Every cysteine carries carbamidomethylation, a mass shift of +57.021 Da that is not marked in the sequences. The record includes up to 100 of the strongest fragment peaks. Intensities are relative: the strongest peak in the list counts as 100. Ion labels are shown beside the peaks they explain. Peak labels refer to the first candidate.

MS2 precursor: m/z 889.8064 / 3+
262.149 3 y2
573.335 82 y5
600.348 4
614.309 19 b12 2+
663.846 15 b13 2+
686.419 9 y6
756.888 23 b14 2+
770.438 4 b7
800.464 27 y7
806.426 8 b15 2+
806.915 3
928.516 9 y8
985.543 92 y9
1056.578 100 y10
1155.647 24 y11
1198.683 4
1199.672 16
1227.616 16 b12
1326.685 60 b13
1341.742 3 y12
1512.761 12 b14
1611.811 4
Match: LMGAQLRPSSGEVWVAGQNLPTLSR, probability 85%
Modifications: none; Formula: C116H191N35O35S; Bond coverage: 11 of 24; Source protein: Intermembrane phospholipid transport system ATP-binding protein MlaF (mlaF, Q88P94); Measured neutral mass: 2666.397 Da; Order not shown by the fragments: L1-R7, P8-E12, P21-L23, S24-R25

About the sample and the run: The sample is from Pseudomonas putida KT2440. Recorded for this sample: strain: PaW85 (KT2440 isogenic); material: whole cells; genotype: rluA deletion; medium: M9 glucose + casamino acids; time: mid-log phase. Digested with trypsin. Instrument = LTQ Orbitrap XL.